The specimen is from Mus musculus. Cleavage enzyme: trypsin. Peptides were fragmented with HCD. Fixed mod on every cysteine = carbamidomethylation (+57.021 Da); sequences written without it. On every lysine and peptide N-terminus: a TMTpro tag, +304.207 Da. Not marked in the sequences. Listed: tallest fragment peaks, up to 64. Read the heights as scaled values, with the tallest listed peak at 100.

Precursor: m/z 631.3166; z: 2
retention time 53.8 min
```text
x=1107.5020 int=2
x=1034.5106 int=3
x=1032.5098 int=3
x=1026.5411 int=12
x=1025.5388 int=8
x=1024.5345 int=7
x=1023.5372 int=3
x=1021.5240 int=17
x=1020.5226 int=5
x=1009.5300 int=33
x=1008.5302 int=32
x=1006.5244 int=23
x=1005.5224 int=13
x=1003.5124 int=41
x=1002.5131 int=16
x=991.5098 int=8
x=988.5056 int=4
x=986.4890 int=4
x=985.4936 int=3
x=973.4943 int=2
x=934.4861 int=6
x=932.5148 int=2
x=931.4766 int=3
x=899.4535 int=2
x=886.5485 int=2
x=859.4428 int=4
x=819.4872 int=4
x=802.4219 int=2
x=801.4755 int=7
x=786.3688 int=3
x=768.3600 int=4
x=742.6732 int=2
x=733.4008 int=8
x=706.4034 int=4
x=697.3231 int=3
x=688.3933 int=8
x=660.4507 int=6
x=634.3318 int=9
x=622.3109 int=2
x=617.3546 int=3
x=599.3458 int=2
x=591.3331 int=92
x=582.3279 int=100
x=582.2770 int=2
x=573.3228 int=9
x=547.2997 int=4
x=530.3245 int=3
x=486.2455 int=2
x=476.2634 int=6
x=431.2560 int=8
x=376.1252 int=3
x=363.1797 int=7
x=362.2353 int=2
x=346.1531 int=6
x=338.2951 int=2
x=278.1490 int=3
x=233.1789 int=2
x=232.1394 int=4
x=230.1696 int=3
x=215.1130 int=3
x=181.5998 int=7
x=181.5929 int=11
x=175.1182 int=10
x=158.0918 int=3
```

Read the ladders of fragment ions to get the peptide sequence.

Precursor m/z 631.3166, charge 2+, neutral mass 1260.619 Da.

Reading the y ions from the C-terminus, with water plus a proton (19.018) as the start:
y1 175.1182: +156.1004 = R
y2 232.1394: +57.0212 = G
y3 363.1797: +131.0403 = M
y4 476.2634: +113.0837 = L/I
y5 547.2997: +71.0363 = A
y6 634.3318: +87.0321 = S
y7 733.4008: +99.0690 = V
Final y -> MH+: 528.23 = unidentified residues

Starting from a proton (1.007), the b series reads from the N-terminus:
b1 362.2353: +361.2280 = G with the terminal +304.21
b? 786.3688: +424.1335 = unidentified residues
b? 899.4535: +113.0847 = L/I
From the last b ion to the whole peptide (MH+, less water): 344.16 = unidentified residues

Across the two ladders, b 362.2353 to the complement of y 733.4008: 167.00 = S(+79.97)

The peptide in the match is GS[Phospho]VSALMGR, at 1260.622 Da by calculation. The ladders do not distinguish L from I.

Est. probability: 99%
Peak identities:
  582.3279 p-98^2
  175.1182 y1
  634.3318 y6
  431.2560 b2-98
  688.3933 b5-98
  733.4008 y7
  363.1797 y3
  801.4755 b6-98
  476.2634 y4
  346.1531 y3-17
  768.3600 b5-18
  232.1394 y2
  547.2997 y5
  215.1130 y2-17
  617.3546 b4-98
  697.3231 b4-18
  786.3688 b5
  530.3245 b3-98
  158.0918 y1-17
  899.4535 b6
  622.3109 p-18^2
  802.4219 y8-98
  932.5148 b7-98
  362.2353 b1